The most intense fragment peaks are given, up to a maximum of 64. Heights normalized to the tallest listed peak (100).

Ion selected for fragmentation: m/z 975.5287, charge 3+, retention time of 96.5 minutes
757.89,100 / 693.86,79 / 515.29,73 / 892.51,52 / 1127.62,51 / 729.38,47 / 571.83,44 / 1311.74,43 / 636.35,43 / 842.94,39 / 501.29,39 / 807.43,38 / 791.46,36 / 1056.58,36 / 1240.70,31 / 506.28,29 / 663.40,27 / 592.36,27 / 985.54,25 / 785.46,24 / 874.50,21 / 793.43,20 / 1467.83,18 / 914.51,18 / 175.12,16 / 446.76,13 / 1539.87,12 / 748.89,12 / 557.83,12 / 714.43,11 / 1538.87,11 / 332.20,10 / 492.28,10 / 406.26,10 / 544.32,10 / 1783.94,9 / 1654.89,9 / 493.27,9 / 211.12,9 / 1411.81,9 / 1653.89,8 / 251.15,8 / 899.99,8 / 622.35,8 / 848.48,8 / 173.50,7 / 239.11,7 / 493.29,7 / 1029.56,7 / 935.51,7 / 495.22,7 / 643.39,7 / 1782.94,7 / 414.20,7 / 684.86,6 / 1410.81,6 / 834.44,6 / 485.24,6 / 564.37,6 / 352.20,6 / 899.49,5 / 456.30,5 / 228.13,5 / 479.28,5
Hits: {"[+304.2071]-TSVAQTHLEDAGVAIAAAEAAVQQLR": "secure, 99%"}
Modifications: a TMTpro tag on the N-terminus
Calculated monoisotopic mass: 2923.5688 Da
Precursor error: -1.5 ppm
Share of listed intensity explained: 87%
Protein: Protein piccolo (Pclo, Q9JKS6)
Location: 4847-4872
Neutral mass: 2923.564 Da
Stretches of unproven order: Q23-L25
Peak annotations: 757.89: b12^2; 693.86: b10^2; 515.29: b7^2; 892.51: b6; 1127.62: y11; 729.38: b11^2; 571.83: b8^2; 1311.74: y13; 636.35: b9^2; 842.94: b14^2; 807.43: b13^2; 791.46: b5; 1056.58: y10; 1240.70: y12; 506.28: b7-H2O^2; 663.40: b4; 592.36: b3; 985.54: y9; 785.46: y7; 874.50: b6-H2O; 1467.83: y15; 914.51: y8; 175.12: y1; 1539.87: y16 13C; 748.89: b12-H2O^2; 714.43: y6; 1538.87: y16; 406.26: b1; 544.32: y4; 1783.94: y18 13C; 1654.89: y17 13C; 493.27: y9^2; 211.12: int TH-CO; 1411.81: y14 13C; 1653.89: y17; 251.15: int HL; 899.99: b15^2 13C; 239.11: int TH; 493.29: b2; 1029.56: b7; 495.22: int HLED; 643.39: y5; 1782.94: y18; 684.86: b10-H2O^2; 1410.81: y14; 564.37: a3; 352.20: int THL; 899.49: b15^2; 228.13: int VQ

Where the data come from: In terms of species, the sample is from Rattus norvegicus. Sample details: material: whole brain. Protein digestion was performed with trypsin. MS/MS on Orbitrap Fusion, fragmentation by HCD.